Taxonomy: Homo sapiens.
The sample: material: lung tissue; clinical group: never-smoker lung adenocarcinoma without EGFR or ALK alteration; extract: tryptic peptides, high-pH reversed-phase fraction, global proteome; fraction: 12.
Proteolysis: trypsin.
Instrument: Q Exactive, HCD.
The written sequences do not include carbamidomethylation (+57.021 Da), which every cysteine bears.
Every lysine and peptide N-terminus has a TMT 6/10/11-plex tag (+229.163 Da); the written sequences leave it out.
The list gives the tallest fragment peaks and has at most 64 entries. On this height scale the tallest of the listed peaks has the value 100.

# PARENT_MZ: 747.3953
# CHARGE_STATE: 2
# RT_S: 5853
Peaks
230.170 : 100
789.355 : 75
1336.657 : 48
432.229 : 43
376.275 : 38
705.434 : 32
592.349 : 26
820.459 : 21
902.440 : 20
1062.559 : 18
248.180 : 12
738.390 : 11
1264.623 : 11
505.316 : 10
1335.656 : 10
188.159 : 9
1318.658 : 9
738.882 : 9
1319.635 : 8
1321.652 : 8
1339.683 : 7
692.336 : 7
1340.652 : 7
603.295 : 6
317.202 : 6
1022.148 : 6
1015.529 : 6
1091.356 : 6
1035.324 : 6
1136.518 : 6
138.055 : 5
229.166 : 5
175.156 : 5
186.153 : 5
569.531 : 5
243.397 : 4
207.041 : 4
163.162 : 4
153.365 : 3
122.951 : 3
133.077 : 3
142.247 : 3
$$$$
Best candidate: SDGNADISEK
Estimated confidence: 0.99
Mods: only the fixed ones
Monoisotopic mass: 1492.7775 Da
Protein: Actin remodeling regulator NHS (NHS, Q6T4R5)
Location: 861-870
Taxon: Homo sapiens
Stretches of unproven order: G3-N4
Assignments: whole tag 230.170, b1 317.202, y1 376.275, b2 432.229, y2 505.316, y3 592.349, b4 603.295, y4 705.434, parent-H2O²⁺ 738.390, parent-NH3²⁺ 738.882, b6 789.355, y5 820.459, b7 902.440, y8 1062.559